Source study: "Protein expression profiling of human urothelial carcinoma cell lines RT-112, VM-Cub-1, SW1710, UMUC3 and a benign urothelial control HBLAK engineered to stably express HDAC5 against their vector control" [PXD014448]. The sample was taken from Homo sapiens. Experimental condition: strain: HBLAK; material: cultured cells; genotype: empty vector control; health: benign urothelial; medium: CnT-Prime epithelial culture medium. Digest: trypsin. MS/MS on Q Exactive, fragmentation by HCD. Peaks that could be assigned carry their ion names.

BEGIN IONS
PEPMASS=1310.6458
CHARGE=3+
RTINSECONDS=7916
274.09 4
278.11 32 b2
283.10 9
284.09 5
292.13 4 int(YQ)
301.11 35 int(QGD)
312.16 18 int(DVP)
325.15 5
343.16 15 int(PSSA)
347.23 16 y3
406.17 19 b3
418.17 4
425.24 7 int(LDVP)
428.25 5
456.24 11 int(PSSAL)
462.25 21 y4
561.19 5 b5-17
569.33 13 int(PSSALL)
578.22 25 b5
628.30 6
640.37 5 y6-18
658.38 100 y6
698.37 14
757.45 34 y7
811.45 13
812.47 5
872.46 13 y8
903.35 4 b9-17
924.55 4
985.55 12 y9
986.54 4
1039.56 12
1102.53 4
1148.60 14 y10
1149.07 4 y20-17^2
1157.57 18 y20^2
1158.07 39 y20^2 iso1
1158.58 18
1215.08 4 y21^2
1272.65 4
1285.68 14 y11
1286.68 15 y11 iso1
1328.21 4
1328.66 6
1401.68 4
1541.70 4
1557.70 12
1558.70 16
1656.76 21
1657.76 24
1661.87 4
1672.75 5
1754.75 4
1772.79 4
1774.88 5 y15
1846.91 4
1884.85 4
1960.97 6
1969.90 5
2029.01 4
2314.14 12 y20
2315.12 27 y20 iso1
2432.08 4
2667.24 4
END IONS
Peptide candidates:
1. (+57.02)-GYQGDPSSALLELLDPEQNANFLDHYLDVPVDLSK [very low]
Neutral mass: 3928.916 Da